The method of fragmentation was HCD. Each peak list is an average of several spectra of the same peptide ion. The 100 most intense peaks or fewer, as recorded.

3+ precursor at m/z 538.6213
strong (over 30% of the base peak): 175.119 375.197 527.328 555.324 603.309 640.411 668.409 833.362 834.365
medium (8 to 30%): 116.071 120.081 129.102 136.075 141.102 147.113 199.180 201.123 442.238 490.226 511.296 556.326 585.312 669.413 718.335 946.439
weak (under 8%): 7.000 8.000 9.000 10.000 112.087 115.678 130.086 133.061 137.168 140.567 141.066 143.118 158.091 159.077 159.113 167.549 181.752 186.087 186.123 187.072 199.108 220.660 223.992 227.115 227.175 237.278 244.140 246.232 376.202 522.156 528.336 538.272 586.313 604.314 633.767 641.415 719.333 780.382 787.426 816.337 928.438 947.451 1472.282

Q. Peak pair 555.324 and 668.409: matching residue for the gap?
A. A residue mass of 113.084, that of leucine or isoleucine (L/I), matches the observed gap of 113.085.

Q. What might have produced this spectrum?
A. SRPTIIIN(deam)DLDAER
Confidence in the match: secure

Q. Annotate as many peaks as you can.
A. y1 = 175.119, y3 = 375.197, y4 = 490.226, y5 = 603.309, y6 = 718.335, y7 = 833.362, y8 = 946.439, b2 = 244.140, b4 = 442.238, b5 = 555.324, b6 = 668.409, y1-NH3 = 158.091, y7-NH3 = 816.337, y8-H2O = 928.438, b2-NH3 = 227.115, a5 = 527.328, a6 = 640.411, DA-CO internal = 159.077, DA internal = 187.072, PT internal = 199.108, II-CO internal = 199.180, II internal = 227.175, immonium R-NH3 = 112.087, y3 isotope = 376.202, a5 isotope = 528.336, b5 isotope = 556.326, y5 isotope = 604.314, a6 isotope = 641.415, b6 isotope = 669.413, y6 isotope = 719.333, y7 isotope = 834.365, y8 isotope = 947.451